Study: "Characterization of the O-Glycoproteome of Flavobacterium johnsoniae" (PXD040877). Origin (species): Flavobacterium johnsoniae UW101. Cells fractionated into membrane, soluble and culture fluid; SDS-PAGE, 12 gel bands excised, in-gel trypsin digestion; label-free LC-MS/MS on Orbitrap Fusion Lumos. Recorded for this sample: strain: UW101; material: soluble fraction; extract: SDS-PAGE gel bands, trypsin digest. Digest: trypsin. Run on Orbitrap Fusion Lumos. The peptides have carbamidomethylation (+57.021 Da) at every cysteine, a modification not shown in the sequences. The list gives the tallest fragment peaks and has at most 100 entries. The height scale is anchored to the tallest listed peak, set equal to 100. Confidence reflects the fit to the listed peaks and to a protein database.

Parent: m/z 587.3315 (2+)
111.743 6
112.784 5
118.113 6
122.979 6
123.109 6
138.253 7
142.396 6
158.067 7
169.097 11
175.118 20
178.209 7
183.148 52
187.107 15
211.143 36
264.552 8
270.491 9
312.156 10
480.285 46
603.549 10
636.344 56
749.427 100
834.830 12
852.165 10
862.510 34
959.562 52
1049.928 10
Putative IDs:
1. VDPLLNSLFR - 99%
Modifications: none
Elemental formula: C54H88N14O15
Calculated mass: 1172.6554 Da
Matched intensity: 77%
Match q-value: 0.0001
Residues the ladder does not order: V1-D2, N6-F9
Ions assigned:
* 175.12 = y1
* 636.34 = y5
* 749.43 = y6
* 862.51 = y7
* 959.56 = y8
* 480.29 = y8²⁺
* 312.16 = b3
* 187.11 = a2
* 183.15 = int PL-CO
* 211.14 = int PL